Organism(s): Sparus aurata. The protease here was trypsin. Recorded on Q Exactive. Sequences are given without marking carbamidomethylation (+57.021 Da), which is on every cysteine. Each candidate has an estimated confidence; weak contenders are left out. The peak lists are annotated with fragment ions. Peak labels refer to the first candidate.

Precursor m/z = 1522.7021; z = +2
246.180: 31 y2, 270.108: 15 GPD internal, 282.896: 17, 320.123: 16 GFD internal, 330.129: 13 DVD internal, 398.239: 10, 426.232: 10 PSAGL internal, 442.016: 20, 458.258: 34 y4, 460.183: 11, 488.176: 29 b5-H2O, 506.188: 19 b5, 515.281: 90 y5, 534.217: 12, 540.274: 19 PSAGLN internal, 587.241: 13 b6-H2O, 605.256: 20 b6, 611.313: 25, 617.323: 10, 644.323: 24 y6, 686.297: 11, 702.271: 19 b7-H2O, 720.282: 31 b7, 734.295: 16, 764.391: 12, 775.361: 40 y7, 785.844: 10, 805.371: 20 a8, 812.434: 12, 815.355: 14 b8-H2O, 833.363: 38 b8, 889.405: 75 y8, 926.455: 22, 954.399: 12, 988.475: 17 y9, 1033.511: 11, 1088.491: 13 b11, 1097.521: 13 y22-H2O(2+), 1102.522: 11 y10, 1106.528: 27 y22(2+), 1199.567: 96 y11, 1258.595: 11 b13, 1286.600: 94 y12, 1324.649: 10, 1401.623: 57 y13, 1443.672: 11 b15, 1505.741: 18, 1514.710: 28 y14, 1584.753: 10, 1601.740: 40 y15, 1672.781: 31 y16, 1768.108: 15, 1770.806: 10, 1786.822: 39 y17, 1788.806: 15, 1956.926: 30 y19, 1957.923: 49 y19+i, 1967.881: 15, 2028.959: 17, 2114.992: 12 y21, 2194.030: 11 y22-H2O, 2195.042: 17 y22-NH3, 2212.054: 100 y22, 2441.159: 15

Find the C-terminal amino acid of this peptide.
It is lysine (K).

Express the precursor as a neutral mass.
3043.390 Da, obtained as 2 × (m/z − 1.00728).

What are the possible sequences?
  GEGFDVDLPSAGLNASIDSPNVNMEGPDVK (prob. 90%)

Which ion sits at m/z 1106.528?
Assignment for m/z 1106.528: y22(2+), i.e. the last 22 residues (PSAGLNASIDSPNVNMEGPDVK), charge 2+.

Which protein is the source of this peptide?
AHNAK nucleoprotein (AHNAK, A0A671VWS5), residues 6235 to 6264.

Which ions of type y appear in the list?
y2, y4, y5, y6, y7, y8, y9, y10, y11, y12, y13, y14, y15, y16, y17, y19, y21 and y22.